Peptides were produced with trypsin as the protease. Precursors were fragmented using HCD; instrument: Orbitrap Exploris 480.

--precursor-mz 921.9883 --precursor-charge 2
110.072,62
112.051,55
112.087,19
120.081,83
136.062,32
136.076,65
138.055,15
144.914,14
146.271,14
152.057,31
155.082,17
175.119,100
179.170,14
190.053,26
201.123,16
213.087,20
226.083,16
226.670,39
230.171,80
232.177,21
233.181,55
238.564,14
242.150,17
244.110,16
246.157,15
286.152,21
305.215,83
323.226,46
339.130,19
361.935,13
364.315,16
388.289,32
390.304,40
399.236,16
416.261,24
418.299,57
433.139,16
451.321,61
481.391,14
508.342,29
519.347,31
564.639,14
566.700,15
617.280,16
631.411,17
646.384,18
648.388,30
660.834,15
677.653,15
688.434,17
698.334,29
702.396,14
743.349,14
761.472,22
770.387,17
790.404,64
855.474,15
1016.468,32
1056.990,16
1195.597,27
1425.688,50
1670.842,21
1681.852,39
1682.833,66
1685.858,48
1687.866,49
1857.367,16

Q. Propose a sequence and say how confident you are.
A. [TMTpro]-ITEIYEGTSEIQR (prob. 99%)

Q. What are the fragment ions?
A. 112.087 (immonium R-NH3), 136.076 (immonium Y), 175.119 (y1), 286.152 (y2-NH3), 305.215 (intact tag), 390.304 (a1), 399.236 (y3-NH3), 416.261 (y3), 418.299 (b1), 519.347 (b2), 648.388 (b3), 761.472 (b4), 790.404 (y7), 1195.597 (y10), 1425.688 (y12)

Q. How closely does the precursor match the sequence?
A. Expected m/z 921.9921; deviation -4.1 ppm.

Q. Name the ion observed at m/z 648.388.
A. The peak at m/z 648.388 is assigned to b3, which represents the first 3 residues (ITE), charge 1+.

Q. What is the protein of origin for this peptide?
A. Short-chain specific acyl-CoA dehydrogenase, mitochondrial (ACADS, P16219), residues 387 to 399.